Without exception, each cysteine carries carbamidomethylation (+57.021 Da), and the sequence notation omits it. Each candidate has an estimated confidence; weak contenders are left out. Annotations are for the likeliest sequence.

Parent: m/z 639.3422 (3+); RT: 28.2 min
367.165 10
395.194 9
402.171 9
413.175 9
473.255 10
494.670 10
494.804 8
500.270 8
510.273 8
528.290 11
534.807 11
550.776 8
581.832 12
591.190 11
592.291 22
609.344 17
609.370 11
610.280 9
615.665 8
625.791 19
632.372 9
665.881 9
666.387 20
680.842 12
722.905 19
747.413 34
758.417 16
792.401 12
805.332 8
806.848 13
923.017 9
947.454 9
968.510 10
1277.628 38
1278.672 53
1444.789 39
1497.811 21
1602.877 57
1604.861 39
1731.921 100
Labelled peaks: 632.372 is y5 | 747.413 is y6 +N(+0.98) | 494.804 is y8^2+ +KL | 609.344 is y11^2+ +GGD | 665.881 is y12^2+ +L | 1444.789 is y13 +N | 722.905 is y13^2+ | 758.417 is y14^2+ +A | 1602.877 is y15 +S | 1731.921 is y16 +E | 923.017 is y17^2+ +L | 1497.811 is y14-18 | 402.171 is int ESAN
Sequences that fit:
* ALESANLGGDKLN(+0.98)TIDKR - highly likely
Modified residues: deamidation on N13; Chemical formula: C80H138N24O30; Monoisotopic mass: 1915.0011 Da; Error: +1.9 ppm; Matched intensity: 47%; Backbone bonds with an ion: 10 of 17; Order not fixed by the main ion series: G8-D10, K11-L12, T14-R18

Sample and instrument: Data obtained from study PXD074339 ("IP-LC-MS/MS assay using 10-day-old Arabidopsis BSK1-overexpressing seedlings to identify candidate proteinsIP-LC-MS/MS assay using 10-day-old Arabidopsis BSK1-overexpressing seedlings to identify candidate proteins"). The specimen is from Arabidopsis thaliana. The study seeks proteins that interact with the kinase BSK1 in Arabidopsis. Conditions of this sample: material: seedlings; time: 10 days; extract: anti-GFP immunoprecipitation. Digested with trypsin. Fragmentation: CID; instrument: timsTOF Pro.